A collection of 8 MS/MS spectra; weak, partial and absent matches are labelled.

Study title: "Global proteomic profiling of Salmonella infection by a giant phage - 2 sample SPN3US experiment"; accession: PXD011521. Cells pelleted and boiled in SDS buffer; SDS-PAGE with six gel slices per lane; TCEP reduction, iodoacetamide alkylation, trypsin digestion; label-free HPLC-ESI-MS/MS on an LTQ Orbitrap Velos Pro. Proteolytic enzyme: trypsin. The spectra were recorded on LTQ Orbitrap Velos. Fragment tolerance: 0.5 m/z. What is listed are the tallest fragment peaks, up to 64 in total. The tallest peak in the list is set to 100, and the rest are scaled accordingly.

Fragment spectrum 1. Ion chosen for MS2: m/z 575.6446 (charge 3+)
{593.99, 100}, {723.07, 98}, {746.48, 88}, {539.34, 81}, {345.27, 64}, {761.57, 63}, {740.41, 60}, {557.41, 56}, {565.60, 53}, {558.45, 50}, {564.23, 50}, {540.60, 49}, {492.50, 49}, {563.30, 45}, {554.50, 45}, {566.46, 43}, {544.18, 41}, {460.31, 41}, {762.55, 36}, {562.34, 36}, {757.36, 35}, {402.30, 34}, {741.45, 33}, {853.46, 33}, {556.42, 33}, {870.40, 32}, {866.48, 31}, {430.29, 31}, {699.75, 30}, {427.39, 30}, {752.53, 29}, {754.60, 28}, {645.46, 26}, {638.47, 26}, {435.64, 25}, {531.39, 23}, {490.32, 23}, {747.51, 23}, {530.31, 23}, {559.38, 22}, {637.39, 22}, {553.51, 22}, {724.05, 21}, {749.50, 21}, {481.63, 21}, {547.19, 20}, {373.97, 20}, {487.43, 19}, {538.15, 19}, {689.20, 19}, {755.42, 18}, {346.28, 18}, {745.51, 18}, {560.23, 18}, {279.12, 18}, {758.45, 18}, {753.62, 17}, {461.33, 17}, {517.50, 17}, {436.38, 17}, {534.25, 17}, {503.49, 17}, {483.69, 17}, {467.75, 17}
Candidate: DHVIPLAINNVSAFSK
Match probability: 90%
Ions assigned: 373.97 (b7 2+), 430.29 (b8 2+), 487.43 (b9 2+), 490.32 (y9 2+), 539.34 (y5), 562.34 (b5), 593.99 (b11 2+), 637.39 (b12 2+), 638.47 (y6), 746.48 (b7 or b14 2+), 752.53 (y7), 753.62 (y7 isotope), 866.48 (y8)

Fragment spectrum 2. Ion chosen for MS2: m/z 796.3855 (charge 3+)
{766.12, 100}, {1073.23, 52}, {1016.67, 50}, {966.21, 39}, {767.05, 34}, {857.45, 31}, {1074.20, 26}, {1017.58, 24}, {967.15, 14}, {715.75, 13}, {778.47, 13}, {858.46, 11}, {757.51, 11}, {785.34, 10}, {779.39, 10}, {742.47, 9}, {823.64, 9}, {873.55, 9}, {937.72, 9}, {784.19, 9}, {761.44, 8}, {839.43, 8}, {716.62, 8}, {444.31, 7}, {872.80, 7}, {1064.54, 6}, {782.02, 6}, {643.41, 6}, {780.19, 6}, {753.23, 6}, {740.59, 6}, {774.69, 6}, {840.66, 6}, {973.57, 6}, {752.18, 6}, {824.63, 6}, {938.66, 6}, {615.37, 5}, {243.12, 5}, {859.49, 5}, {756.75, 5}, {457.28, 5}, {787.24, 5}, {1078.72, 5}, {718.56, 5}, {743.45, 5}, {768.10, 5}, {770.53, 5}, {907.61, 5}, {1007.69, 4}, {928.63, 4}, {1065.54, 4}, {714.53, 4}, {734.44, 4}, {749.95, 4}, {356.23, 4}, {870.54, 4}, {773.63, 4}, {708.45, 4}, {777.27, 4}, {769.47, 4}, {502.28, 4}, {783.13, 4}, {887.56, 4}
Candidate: LEITGEVDPHTGWIMDFADLK
Match probability: 99%
Ions assigned: 243.12 (b2), 356.23 (b3), 457.28 (b4), 643.41 (b6), 715.75 (y19 3+), 718.56 (b13 2+), 742.47 (b7), 743.45 (b7 isotope), 766.12 (y13 2+), 823.64 (y14 2+), 839.43 (y7), 857.45 (b8), 858.46 (b8 isotope), 937.72 (y16 2+), 966.21 (y17 2+), 1016.67 (y18 2+), 1073.23 (y19 2+)

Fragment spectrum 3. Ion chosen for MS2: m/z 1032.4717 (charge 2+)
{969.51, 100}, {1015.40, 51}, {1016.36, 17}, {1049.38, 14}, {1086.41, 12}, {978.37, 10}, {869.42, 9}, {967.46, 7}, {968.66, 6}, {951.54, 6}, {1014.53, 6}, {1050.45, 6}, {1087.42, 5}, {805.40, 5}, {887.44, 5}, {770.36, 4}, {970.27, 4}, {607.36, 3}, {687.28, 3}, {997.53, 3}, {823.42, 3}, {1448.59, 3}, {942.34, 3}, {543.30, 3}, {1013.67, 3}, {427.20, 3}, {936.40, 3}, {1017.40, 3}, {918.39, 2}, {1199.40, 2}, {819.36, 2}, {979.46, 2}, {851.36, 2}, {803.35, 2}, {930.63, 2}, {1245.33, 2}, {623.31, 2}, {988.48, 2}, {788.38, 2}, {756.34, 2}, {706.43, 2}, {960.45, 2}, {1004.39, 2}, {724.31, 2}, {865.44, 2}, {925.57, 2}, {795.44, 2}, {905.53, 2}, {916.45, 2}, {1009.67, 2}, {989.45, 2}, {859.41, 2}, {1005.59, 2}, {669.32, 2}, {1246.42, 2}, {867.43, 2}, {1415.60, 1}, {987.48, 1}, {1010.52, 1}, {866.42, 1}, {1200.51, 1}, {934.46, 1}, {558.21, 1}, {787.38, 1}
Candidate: LDSWFSELAPVEEIQDGE
Match probability: 90%
Ions assigned: 543.30 (y5-H2O), 819.36 (y7), 918.39 (y8), 978.37 (b8), 979.46 (b8 isotope), 1015.40 (y9), 1016.36 (y9 isotope), 1049.38 (b9), 1050.45 (b9 isotope), 1086.41 (y10), 1087.42 (y10 isotope), 1199.40 (y11), 1200.51 (y11 isotope)

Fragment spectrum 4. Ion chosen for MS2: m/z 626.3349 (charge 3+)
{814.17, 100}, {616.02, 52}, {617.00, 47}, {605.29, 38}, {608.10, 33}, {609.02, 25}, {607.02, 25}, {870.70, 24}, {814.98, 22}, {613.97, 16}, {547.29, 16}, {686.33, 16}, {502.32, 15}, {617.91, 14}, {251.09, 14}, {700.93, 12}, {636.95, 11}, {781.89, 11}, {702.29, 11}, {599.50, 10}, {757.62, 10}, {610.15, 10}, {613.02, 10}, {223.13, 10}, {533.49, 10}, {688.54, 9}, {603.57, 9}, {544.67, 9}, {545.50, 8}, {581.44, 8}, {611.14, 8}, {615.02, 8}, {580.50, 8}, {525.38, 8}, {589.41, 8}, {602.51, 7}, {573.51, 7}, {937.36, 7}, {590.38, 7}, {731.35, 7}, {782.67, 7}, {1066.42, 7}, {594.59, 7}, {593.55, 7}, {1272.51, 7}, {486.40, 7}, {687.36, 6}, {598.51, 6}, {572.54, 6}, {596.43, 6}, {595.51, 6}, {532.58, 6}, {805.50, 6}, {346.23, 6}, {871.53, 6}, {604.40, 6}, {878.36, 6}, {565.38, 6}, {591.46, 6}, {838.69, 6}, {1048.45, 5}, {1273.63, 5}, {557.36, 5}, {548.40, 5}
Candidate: HILLKPSPIM[Oxidation]NDQQAR
Match probability: 99%
Ions assigned: 223.13 (a2), 251.09 (b2), 346.23 (b3-H2O), 502.32 (y4), 544.67 (y9 2+ or b14 3+), 605.29 (b5), 636.95 (y11 2+), 688.54 (b12 2+), 700.93 (y12 2+), 702.29 (b6), 731.35 (y6), 757.62 (y13 2+), 814.17 (y14 2+), 870.70 (y15 2+), 878.36 (y7), 1272.51 (y11), 1273.63 (y11 isotope)

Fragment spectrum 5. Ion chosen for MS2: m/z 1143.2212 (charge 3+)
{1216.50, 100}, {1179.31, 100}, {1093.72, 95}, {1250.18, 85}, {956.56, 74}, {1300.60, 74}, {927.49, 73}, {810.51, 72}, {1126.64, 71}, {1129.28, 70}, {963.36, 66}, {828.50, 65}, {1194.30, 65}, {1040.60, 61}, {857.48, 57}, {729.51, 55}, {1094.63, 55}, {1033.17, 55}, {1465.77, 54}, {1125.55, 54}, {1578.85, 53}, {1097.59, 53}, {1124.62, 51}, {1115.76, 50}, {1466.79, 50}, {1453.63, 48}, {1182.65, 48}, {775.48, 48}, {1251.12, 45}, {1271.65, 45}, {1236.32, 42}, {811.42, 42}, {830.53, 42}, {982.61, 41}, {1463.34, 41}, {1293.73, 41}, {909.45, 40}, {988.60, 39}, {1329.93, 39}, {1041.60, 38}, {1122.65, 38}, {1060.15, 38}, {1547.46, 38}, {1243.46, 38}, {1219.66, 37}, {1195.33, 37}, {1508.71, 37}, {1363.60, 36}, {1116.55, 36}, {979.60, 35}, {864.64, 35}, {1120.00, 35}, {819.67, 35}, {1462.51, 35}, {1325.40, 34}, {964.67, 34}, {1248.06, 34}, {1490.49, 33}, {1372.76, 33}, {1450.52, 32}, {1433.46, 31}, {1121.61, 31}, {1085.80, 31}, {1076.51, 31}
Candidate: FDEIPDFVQFAGVLADC[Carbamidomethyl]TLAETGTTAELLQR
Match probability: 90%
Ions assigned: 729.51 (y6), 830.53 (y7), 963.36 (b8 or b17 2+), 988.60 (y9), 1060.15 (y20 2+), 1450.52 (b27 2+), 1462.51 (y27 2+), 1465.77 (b13), 1466.79 (b13 isotope), 1578.85 (b14)

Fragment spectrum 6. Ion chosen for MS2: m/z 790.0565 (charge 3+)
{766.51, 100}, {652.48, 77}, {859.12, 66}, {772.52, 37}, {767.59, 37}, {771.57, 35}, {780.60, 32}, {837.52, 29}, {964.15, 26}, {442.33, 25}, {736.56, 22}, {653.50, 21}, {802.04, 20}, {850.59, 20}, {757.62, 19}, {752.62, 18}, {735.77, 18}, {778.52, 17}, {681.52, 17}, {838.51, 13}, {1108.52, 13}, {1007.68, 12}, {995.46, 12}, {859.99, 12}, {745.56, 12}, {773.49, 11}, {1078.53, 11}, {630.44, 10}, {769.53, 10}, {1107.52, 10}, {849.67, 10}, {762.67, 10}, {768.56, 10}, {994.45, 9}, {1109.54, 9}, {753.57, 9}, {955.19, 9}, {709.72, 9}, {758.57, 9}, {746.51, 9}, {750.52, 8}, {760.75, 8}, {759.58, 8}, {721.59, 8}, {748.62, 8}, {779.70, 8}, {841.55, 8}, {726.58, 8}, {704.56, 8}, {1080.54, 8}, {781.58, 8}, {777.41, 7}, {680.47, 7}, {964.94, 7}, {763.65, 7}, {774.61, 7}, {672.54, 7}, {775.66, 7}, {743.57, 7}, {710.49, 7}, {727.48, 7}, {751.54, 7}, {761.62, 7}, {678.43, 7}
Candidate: ASSIEHDGQAM[Oxidation]FAGLANPLPVAR
Match probability: 90%
Ions assigned: 442.33 (y4), 652.48 (y6), 653.50 (y6 isotope), 681.52 (b13 2+), 766.51 (y7), 767.59 (y7 isotope), 802.04 (b16 2+), 837.52 (y8), 838.51 (y8 isotope), 859.12 (b17 2+), 964.15 (b19 2+), 1007.68 (y10)

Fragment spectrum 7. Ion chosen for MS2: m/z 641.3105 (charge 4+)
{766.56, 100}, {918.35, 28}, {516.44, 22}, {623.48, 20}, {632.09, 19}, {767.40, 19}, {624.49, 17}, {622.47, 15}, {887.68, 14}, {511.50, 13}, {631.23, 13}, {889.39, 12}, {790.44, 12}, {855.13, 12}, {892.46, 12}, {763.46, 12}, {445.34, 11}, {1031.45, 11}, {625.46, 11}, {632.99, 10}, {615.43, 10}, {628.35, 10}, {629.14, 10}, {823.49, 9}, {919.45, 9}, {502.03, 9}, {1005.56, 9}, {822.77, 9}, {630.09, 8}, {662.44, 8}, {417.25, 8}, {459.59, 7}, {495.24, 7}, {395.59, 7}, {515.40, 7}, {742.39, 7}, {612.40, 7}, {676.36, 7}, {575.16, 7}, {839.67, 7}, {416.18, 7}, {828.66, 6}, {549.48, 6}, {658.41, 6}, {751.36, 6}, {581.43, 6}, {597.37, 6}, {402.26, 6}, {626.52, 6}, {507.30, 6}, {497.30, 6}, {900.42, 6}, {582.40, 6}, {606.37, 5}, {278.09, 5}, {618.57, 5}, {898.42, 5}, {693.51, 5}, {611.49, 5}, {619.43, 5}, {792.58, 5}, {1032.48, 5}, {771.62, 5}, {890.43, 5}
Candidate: TTDVTGTIELPEGVEMVM[Oxidation]PGDNIK
Match probability: 90%
Ions assigned: 417.25 (b4), 445.34 (y8 2+), 676.36 (b7), 766.56 (y14 2+), 790.44 (y7), 822.77 (y15 2+), 887.68 (y16 2+), 889.39 (y8), 890.43 (y8 isotope), 900.42 (b9-H2O), 918.35 (b9), 919.45 (b9 isotope), 1031.45 (b10), 1032.48 (b10 isotope)

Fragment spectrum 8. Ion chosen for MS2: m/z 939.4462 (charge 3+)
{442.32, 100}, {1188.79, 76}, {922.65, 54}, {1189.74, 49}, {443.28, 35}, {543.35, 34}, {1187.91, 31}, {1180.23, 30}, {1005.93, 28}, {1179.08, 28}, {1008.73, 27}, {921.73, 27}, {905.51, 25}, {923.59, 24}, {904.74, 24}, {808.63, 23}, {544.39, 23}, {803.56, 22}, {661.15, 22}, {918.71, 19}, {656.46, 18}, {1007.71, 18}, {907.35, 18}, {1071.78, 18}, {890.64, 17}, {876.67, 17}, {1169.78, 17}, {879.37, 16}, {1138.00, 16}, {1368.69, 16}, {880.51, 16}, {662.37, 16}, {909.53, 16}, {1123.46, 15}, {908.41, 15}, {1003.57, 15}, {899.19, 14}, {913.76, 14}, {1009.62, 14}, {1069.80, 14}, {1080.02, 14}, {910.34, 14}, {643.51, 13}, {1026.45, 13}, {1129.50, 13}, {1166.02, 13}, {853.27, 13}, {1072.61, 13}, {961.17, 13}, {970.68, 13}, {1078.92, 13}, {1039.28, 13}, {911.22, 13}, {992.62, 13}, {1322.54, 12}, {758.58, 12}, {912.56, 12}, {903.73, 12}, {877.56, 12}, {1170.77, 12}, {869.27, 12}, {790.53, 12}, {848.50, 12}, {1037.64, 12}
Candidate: AEIFSLFAENNMELTDSTM[Oxidation]LTPGLR
Match probability: 40%
Alternatives: AEIFSLFAENNMELTDSTM[Oxidation]LTPGIR (40%)
Ions assigned (first sequence): 442.32 (y4), 443.28 (y4 isotope), 543.35 (y5), 643.51 (b6-H2O), 656.46 (y6), 661.15 (y12 2+), 790.53 (b7-H2O), 803.56 (y7), 808.63 (b7), 879.37 (b8), 913.76 (b16 2+), 1007.71 (b18 2+), 1008.73 (b9), 1009.62 (b9 isotope), 1078.92 (y19 2+), 1187.91 (b21 2+)